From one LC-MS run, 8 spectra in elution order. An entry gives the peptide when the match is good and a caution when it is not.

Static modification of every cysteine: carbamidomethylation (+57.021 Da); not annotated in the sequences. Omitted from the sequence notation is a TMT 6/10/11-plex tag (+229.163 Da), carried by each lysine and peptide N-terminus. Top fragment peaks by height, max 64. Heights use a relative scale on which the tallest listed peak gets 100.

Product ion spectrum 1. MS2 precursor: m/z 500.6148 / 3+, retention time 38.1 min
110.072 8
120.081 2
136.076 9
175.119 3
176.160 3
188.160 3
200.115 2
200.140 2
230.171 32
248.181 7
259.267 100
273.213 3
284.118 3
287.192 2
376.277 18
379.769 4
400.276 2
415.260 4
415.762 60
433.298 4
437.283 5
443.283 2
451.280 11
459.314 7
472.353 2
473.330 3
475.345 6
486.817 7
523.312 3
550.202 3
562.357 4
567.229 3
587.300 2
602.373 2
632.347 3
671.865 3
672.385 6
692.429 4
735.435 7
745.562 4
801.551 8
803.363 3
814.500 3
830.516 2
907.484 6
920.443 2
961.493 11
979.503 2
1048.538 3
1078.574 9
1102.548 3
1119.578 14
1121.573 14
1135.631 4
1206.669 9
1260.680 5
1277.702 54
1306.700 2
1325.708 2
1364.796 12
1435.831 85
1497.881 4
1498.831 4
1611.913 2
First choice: unidentified
Precursor neutral mass: 1498.823 Da

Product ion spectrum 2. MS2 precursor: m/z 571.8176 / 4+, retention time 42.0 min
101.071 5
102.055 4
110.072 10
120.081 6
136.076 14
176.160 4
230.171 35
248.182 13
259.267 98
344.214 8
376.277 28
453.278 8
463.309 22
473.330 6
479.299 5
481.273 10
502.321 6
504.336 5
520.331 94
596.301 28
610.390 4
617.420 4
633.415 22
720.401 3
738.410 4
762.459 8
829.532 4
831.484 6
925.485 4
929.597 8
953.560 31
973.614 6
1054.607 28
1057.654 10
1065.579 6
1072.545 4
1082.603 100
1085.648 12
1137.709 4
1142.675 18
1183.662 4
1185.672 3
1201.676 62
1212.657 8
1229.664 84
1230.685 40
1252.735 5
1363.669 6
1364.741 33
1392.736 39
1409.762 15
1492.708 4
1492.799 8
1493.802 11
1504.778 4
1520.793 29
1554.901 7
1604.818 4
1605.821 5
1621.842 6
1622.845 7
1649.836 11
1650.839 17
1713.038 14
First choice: NHDKEFYQEIGSK isolated at M+2 (0.99)
Elemental formula: C94[13C]12H163N22[15N]3O30
Calculated mass: 2281.2311 Da
Explained intensity: 70%
Backbone bonds with an ion: 12 of 12
Precursor neutral mass: 2283.241 Da (M+2 peak)
What each peak is: y(1) at 376.277 | y(2) at 463.309 | y(3) at 520.331 | y(4) at 633.415 | y(5) at 762.459 | b(1) at 344.214 | b(2) at 481.273 | b(3) at 596.301 | b(4) at 953.560 | b(5) at 1082.603 | b(6) at 1229.664 | b(7) at 1392.736 | b(8) at 1520.793 | b(9) at 1649.836 | y(3)-H2O at 502.321 | b(5)-NH3 at 1065.579 | a(2) at 453.278 | a(5) at 1054.607 | a(6) at 1201.676 | a(7) at 1364.741 | a(8) at 1492.799 | a(9) at 1621.842 | imm. Q at 101.071 | imm. E at 102.055 | imm. H at 110.072 | imm. F at 120.081 | imm. Y at 136.076 | cleaved tag at 230.171 | a(8) isotope at 1493.802 | a(9) isotope at 1622.845 | b(9) isotope at 1650.839

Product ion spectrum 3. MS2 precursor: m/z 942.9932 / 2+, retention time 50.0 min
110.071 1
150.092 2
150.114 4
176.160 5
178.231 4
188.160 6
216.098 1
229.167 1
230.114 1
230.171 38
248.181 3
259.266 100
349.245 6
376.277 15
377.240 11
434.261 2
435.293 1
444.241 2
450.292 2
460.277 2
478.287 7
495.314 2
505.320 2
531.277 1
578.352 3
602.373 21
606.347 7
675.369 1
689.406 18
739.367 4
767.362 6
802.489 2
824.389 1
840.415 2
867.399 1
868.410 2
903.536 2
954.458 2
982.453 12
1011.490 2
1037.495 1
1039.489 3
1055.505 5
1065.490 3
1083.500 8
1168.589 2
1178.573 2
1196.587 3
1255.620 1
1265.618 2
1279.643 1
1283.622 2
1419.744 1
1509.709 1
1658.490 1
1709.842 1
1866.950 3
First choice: FTQCTN(deam)TISPEK (0.80); else FTQ(deam)CTNTISPEK (0.10)
Precursor neutral mass: 1883.972 Da
What each peak is, taking the likeliest candidate: y(1) at 376.277 | y(2) at 505.320 | y(3) at 602.373 | y(4) at 689.406 | y(5) at 802.489 | y(6) at 903.536 | y(9) at 1279.643 | b(1) at 377.240 | b(2) at 478.287 | b(3) at 606.347 | b(6) at 982.453 | b(7) at 1083.500 | b(8) at 1196.587 | b(9) at 1283.622 | b(11) at 1509.709 | b(2)-H2O at 460.277 | b(7)-H2O at 1065.490 | b(8)-H2O at 1178.573 | a(1) at 349.245 | a(2) at 450.292 | a(3) at 578.352 | a(6) at 954.458 | a(7) at 1055.505 | a(8) at 1168.589 | a(9) at 1255.620 | cleaved tag at 230.171

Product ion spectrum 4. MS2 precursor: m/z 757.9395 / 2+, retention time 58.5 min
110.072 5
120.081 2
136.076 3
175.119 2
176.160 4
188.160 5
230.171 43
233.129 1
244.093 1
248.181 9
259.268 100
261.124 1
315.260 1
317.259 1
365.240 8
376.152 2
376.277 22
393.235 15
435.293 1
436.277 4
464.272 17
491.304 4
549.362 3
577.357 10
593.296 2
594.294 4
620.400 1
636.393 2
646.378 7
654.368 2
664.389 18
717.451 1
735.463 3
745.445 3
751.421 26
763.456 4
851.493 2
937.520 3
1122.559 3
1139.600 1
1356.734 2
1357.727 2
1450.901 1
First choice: YAISVPYDK isolated at M+1 (0.99)
Elemental formula: C66[13C]8H114N12[15N]2O19
Calculated mass: 1512.8594 Da
Explained intensity: 57%
Backbone bonds with an ion: 8 of 8
Precursor neutral mass: 1513.864 Da (M+1 peak)
What each peak is: y(1) at 376.277 | y(2) at 491.304 | y(3) at 654.368 | y(4) at 751.421 | y(6) at 937.520 | b(1) at 393.235 | b(2) at 464.272 | b(3) at 577.357 | b(4) at 664.389 | b(5) at 763.456 | b(4)-H2O at 646.378 | b(5)-H2O at 745.445 | a(1) at 365.240 | a(2) at 436.277 | a(3) at 549.362 | a(4) at 636.393 | a(5) at 735.463 | int PY-CO at 233.129 | int PY at 261.124 | int PYD at 376.152 | imm. Y at 136.076 | cleaved tag at 230.171

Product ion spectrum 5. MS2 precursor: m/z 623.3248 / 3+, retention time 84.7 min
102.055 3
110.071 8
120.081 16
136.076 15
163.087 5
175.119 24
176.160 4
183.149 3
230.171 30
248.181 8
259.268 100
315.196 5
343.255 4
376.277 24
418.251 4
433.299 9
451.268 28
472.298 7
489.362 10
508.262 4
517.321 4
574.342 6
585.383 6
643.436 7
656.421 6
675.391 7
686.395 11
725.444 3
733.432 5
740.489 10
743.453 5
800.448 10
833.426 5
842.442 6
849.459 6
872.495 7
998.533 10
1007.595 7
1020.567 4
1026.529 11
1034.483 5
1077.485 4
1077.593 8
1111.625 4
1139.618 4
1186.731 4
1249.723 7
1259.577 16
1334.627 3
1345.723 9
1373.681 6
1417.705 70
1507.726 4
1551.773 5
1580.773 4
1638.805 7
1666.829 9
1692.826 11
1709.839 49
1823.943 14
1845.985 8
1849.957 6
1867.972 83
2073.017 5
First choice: STVGTVTEIYDYLR and a sodium ion in place of a proton (+21.982 Da), position not fixed by the fragments (0.90)
Precursor neutral mass: 1866.953 Da
What each peak is: y(1) at 175.119 | y(3) at 451.268 | y(6) at 842.442 | y(13) at 1551.773 | b(2) at 418.251 | b(3) at 517.321 | b(4) at 574.342 | b(5) at 675.391 | b(8) at 1026.529 | b(9) at 1139.618 | b(11) at 1417.705 | b(12) at 1580.773 | y(8)-NH3 at 1077.485 | y(11)-NH3 at 1334.627 | a(8) at 998.533 | a(9) at 1111.625 | precursor at 1867.972 | imm. Y at 136.076 | cleaved tag at 230.171

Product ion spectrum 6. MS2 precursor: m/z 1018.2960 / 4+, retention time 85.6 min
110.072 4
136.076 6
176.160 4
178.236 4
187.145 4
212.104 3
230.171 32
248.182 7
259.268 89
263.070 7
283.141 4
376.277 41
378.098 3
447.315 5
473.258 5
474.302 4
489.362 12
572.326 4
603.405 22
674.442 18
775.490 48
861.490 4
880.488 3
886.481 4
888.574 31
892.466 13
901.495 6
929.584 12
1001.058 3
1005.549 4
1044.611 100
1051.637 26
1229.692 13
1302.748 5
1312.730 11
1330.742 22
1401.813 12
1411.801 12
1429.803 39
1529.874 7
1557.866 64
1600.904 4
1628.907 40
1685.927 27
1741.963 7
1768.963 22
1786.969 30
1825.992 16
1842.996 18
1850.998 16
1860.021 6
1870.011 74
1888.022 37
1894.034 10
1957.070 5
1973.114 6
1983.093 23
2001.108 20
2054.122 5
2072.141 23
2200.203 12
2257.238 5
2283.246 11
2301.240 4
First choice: NEVKN(deam)GQTVQAGTTIAQTIDM(ox)DN(deam)LYITANIK (0.85); else NEVKN(deam)GQTVQAGTTIAQTIDM(ox)DNLYITANIK isolated at M+1 (0.15)
Elemental formula: C167[13C]12H296N41[15N]3O60S
Calculated mass: 4069.1498 Da
Explained intensity: 79%
Backbone bonds with an ion: 23 of 30
Precursor neutral mass: 4069.155 Da
What each peak is, taking the likeliest candidate: y(1) at 376.277 | y(2) at 489.362 | y(3) at 603.405 | y(4) at 674.442 | y(5) at 775.490 | y(6) at 888.574 | y(7) at 1051.637 | b(2) at 473.258 | b(3) at 572.326 | b(4) at 929.584 | b(5) at 1044.611 | b(7) at 1229.692 | b(8) at 1330.742 | b(9) at 1429.803 | b(10) at 1557.866 | b(11) at 1628.907 | b(12) at 1685.927 | b(13) at 1786.969 | b(14) at 1888.022 | b(15) at 2001.108 | b(15)²⁺ at 1001.058 | b(16) at 2072.141 | b(17) at 2200.203 | b(18) at 2301.240 | b(8)-H2O at 1312.730 | b(9)-H2O at 1411.801 | b(13)-H2O at 1768.963 | b(14)-H2O at 1870.011 | b(15)-H2O at 1983.093 | b(16)-H2O at 2054.122 | b(18)-H2O at 2283.246 | a(8) at 1302.748 | a(9) at 1401.813 | a(10) at 1529.874 | a(11) at 1600.904 | a(14) at 1860.021 | a(15) at 1973.114 | int DM(ox) at 263.070 | int DM(ox)D at 378.098 | imm. Y at 136.076 | cleaved tag at 230.171

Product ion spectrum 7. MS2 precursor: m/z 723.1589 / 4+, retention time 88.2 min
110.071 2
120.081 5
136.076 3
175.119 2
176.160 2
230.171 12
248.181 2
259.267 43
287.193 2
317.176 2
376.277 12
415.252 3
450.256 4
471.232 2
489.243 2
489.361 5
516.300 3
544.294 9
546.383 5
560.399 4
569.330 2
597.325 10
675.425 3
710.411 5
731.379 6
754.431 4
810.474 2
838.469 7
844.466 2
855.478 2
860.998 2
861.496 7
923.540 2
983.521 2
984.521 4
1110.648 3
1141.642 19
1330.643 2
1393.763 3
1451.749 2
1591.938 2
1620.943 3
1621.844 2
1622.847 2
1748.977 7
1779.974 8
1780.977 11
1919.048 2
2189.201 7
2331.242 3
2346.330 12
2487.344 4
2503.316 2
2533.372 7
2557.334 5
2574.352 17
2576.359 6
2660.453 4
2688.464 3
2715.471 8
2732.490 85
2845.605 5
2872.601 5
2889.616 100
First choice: none found
Precursor neutral mass: 2888.606 Da

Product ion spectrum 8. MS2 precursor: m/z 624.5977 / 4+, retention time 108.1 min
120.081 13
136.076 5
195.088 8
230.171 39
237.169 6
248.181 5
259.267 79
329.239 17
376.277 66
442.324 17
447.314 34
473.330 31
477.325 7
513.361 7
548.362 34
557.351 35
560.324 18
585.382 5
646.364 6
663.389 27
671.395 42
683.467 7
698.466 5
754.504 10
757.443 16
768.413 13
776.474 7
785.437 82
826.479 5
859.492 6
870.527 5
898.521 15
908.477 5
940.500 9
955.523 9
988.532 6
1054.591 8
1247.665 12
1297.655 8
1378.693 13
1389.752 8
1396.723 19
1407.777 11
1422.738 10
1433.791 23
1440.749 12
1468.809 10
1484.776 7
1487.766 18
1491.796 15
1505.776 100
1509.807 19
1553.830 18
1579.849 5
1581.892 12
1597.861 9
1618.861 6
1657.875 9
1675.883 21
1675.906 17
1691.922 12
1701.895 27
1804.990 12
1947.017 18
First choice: VIDNNIIVLEDLTLDTAK plus a calcium ion in place of two protons (+37.947 Da), site not determined (0.90)
Precursor neutral mass: 2494.362 Da
What each peak is: y(1) at 376.277 | y(2) at 447.314 | y(3) at 548.362 | y(4) at 663.389 | y(5) at 776.474 | y(11) at 1484.776 | y(12) at 1597.861 | b(1) at 329.239 | b(2) at 442.324 | b(3) at 557.351 | b(4) at 671.395 | b(5) at 785.437 | b(6) at 898.521 | b(11) at 1505.776 | b(12) at 1618.861 | y(4)-NH3 at 646.364 | y(12)-H2O at 1579.849 | b(5)-NH3 at 768.413 | b(11)-H2O at 1487.766 | b(13)-H2O at 1701.895 | a(5) at 757.443 | a(6) at 870.527 | cleaved tag at 230.171

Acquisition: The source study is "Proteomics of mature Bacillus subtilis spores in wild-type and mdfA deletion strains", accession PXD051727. The sample comes from Bacillus subtilis PY79. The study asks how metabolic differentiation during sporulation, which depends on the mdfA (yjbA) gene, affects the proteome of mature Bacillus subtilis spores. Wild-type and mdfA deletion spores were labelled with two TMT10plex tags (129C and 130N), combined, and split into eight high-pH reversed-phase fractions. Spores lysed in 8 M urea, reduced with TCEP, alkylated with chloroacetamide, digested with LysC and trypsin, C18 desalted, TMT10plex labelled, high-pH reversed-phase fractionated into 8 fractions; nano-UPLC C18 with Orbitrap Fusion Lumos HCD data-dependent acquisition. Sample details: strain: PY79; material: mature spores; extract: high pH reversed-phase peptide fraction; fraction: 4. enzyme=trypsin.